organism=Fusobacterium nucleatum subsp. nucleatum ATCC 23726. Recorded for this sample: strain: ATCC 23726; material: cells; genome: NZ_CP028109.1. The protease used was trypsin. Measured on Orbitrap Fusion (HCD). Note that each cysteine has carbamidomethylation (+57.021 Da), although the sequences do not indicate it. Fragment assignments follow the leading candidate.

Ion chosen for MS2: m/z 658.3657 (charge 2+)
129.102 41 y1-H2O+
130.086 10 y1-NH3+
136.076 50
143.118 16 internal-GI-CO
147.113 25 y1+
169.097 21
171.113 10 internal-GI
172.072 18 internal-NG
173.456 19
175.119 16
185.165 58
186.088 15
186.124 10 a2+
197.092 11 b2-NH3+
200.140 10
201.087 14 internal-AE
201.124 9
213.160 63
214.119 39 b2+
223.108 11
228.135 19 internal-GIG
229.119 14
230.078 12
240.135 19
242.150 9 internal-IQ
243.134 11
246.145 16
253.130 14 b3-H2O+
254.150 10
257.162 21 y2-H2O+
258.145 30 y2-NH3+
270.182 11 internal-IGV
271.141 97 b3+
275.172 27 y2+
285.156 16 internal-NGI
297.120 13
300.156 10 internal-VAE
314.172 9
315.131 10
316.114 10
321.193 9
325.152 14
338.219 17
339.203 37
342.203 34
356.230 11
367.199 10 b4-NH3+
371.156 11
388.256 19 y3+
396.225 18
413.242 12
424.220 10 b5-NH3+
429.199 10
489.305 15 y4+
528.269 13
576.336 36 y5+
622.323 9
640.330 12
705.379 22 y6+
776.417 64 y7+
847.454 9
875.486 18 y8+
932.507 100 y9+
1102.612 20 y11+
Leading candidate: VNGIGVAESTIQK
Est. probability: 99%
Molecular formula: C56H98N16O20
Theoretical neutral mass: 1314.7143 Da
Intensity explained: 55%
Backbone bonds with an ion: 11 of 12
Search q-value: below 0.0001
Source protein: Protein translocase subunit SecD (secD, D5RBP1)
Observed mass: 1314.717 Da